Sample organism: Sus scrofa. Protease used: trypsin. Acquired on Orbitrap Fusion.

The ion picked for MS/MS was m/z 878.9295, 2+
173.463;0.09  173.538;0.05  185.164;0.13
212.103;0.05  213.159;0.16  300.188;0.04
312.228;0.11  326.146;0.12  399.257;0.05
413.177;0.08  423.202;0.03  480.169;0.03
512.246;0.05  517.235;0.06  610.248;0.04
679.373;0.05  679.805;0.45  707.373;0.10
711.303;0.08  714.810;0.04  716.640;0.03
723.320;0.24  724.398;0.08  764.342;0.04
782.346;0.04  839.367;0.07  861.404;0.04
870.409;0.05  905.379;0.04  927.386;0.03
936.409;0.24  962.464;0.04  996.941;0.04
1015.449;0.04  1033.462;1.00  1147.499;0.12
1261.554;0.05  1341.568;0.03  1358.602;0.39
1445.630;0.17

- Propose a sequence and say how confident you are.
  VLVSPNNPPGATSSC[Carboxymethyl]QK
P(correct): 99%

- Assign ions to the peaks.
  [(185.164, "a2"), (212.103, "int. PN"), (213.159, "b2"), (312.228, "b3"), (326.146, "int. PNN"), (399.257, "b4"), (413.177, "int. SPNN"), (423.202, "int. PNNP"), (517.235, "y10(2+)"), (610.248, "y5"), (679.805, "y13(2+)"), (707.373, "b7-NH3"), (711.303, "y6"), (714.810, "y14-NH3(2+)"), (723.320, "y14(2+)"), (724.398, "b7"), (764.342, "y15-NH3(2+)"), (839.367, "y8"), (870.409, "precursor-NH3(2+)"), (936.409, "y9"), (1015.449, "y10-H2O"), (1033.462, "y10"), (1147.499, "y11"), (1261.554, "y12"), (1341.568, "y13-NH3"), (1358.602, "y13"), (1445.630, "y14")]